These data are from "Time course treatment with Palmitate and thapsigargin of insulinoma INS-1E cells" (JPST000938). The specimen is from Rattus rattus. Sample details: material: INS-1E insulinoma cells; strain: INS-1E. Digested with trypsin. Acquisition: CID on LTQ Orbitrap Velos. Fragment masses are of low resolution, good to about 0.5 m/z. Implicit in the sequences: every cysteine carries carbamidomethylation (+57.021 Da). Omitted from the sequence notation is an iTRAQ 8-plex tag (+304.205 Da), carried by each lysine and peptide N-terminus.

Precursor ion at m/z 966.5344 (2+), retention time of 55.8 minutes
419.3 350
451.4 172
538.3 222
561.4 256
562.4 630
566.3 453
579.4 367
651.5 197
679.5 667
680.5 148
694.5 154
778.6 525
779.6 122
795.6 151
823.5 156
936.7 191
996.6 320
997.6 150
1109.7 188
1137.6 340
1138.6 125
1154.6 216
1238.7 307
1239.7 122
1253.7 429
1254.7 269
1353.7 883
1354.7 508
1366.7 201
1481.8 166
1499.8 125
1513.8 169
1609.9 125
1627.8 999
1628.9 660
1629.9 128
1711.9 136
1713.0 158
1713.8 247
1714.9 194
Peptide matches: {"NFIVW[Dioxidation]LEDQK": "90%"}
Modified residues: dioxidation on W5 | Theoretical neutral mass: 1931.0614 Da | Share of listed intensity explained: 75% | Cleavages seen: 9 of 9 | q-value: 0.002 | Neutral mass: 1931.054 Da
Matched peaks: y1 at 451.4, y2 at 579.4, y3 at 694.5, y4 at 823.5, y5 at 936.7, y6 at 1154.6, y7 at 1253.7, y8 at 1366.7, y9 at 1513.8, b1 at 419.3, b2 at 566.3, b3 at 679.5, b4 at 778.6, b5 at 996.6, b6 at 1109.7, b7 at 1238.7, b8 at 1353.7, b9 at 1481.8, y2-H2O at 561.4, y2-NH3 at 562.4, y6-NH3 at 1137.6, a2 at 538.3, a3 at 651.5, b3 13C at 680.5, b4 13C at 779.6, b5 13C at 997.6, y6-NH3 13C at 1138.6, b7 13C at 1239.7, y7 13C at 1254.7, b8 13C at 1354.7